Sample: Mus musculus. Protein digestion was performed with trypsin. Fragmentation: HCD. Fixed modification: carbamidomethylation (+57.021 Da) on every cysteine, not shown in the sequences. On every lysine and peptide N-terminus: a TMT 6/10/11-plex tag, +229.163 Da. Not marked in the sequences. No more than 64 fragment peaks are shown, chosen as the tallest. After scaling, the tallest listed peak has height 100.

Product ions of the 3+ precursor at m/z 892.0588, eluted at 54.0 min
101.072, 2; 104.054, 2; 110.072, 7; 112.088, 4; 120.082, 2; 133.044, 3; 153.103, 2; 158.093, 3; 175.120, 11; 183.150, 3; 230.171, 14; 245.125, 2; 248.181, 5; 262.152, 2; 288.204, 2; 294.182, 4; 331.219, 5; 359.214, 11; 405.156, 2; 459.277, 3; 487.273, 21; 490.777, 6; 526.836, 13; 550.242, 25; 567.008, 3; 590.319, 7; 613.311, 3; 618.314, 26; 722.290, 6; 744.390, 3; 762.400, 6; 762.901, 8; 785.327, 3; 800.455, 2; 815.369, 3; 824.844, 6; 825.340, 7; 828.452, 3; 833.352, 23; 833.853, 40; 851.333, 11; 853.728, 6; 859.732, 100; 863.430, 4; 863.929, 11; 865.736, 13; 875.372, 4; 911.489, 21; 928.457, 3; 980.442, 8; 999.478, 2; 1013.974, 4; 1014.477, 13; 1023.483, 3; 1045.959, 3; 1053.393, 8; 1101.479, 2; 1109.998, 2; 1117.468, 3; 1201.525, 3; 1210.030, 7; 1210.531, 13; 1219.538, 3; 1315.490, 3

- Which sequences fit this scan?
  EQMPLT(+79.97)PPRFDSDEGDQCSR
Confidence in the match: 99%

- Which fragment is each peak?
  175.120 → y1
262.152 → y2
550.242 → y4
722.290 → y6
851.333 → y7
1053.393 → y9
1315.490 → y11
833.352 → y14++
359.214 → b1
487.273 → b2
618.314 → b3
828.452 → b5
158.093 → y1-NH3
245.125 → y2-NH3
405.156 → y3-NH3
824.844 → y14-NH3++
911.489 → b6-H3PO4
762.400 → b11-H3PO4++
863.430 → b13-H3PO4++
1013.974 → b16-H3PO4++
331.219 → a1
459.277 → a2
590.319 → a3
800.455 → a5
613.311 → PPRFD internal
101.072 → imm(Q)
104.054 → imm(M)
112.088 → imm(R-NH3)
120.082 → imm(F)
133.044 → imm(C(cam))
230.171 → cleaved tag
762.901 → b11-H3PO4++ iso1
825.340 → y14-NH3++ iso1
833.853 → y14++ iso1